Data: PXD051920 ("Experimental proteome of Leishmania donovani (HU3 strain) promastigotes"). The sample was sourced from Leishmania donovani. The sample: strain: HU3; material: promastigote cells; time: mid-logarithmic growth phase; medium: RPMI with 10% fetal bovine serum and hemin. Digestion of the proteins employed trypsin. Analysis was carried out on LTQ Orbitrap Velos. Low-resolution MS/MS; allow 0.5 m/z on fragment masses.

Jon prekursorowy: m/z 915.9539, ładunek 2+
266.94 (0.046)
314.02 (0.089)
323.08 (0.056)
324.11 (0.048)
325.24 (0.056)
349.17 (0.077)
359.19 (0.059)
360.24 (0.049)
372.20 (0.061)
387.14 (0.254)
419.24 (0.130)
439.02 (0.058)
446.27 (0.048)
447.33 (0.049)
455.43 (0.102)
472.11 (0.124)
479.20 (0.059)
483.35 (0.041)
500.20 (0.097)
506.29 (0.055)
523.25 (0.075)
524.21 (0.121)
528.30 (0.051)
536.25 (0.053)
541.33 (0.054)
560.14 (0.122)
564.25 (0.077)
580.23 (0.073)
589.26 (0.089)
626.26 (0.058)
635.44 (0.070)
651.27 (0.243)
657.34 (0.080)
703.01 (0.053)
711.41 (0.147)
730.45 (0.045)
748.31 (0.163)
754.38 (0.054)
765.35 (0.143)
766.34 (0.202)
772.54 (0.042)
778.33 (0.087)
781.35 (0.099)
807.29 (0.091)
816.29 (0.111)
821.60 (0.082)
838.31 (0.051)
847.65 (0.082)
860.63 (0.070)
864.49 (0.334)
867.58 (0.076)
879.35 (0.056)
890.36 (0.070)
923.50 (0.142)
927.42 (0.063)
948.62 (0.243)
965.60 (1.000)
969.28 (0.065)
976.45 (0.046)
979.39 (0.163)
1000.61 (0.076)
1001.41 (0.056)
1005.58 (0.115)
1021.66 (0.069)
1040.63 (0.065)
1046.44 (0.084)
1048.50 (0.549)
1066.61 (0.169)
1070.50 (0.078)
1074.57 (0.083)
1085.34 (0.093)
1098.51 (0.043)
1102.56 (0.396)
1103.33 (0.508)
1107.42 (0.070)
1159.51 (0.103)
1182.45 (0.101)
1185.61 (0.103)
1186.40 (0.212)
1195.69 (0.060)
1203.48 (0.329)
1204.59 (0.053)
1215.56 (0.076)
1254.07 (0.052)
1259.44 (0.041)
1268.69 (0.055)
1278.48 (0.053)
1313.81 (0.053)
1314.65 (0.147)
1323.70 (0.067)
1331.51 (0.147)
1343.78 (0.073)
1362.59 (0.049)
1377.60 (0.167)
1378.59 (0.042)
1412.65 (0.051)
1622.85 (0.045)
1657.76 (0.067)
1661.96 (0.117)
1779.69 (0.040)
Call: [Gln->pyro-Glu]-QQFLQTHTVNQSNFR
Match confidence: confident
Mods: cyclisation to pyroglutamate on the N-terminus; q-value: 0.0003
Peak identities:
523.25,y4
651.27,y5
765.35,y6
864.49,y7
965.60,y8
1102.56,y9
1203.48,y10
1331.51,y11
860.63,y14^2
387.14,b3
500.20,b4
1066.61,b9
419.24,y3-17
506.29,y4-17
748.31,y6-17
1185.61,y10-18
1314.65,y11-17
657.34,y11-18^2
711.41,b6-18
1048.50,b9-18
1377.60,b12-18
359.19,a3
472.11,a4
1204.59,y10 iso1